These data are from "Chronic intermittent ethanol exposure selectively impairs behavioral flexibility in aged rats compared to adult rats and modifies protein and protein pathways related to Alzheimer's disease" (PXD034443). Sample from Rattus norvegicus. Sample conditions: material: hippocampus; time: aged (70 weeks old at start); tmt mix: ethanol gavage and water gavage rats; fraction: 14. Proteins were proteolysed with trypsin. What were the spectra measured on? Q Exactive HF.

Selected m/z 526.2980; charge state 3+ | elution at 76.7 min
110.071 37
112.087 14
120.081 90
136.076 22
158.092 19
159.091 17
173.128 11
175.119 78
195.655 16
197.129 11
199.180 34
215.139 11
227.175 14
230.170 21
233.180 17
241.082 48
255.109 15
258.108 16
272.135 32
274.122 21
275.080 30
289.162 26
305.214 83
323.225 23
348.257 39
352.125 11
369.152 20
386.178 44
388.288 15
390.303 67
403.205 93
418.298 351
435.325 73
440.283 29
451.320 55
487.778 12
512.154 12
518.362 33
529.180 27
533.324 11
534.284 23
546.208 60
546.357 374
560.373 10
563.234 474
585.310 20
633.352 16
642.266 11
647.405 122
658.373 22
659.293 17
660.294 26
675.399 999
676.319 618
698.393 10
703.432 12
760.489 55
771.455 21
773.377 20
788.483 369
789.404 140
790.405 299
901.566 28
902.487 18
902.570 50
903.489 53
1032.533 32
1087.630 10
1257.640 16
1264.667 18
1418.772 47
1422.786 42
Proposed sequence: (tmtpro)-LQELLLC(cam)NNR, confident
Chemical formula: C61[13C]7H118N18[15N]2O20S
Monoisotopic mass: 1575.8728 Da
Intensity explained: 76%
Bond coverage: 9 of 9
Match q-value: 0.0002
Precursor neutral mass: 1575.872 Da
Residues the ladder does not order: none
Peak identities:
675.40 b3
676.32 y5
563.23 y4
546.36 b2
788.48 b4
418.30 b1
789.40 y6
647.41 a3
403.21 y3
305.21 whole tag
175.12 y1
390.30 a1
546.21 y4-NH3
760.49 a4
386.18 y3-NH3
199.18 int(LL-CO)
518.36 a2
272.14 y2-NH3
275.08 int(C(cam)N)
901.57 b5
289.16 y2
658.37 b3-NH3
771.46 b4-NH3
274.12 int(LC(cam))
158.09 y1-NH3
902.49 y7
659.29 y5-NH3
258.11 int(QE)
112.09 Imm-R-NH3
227.18 int(LL)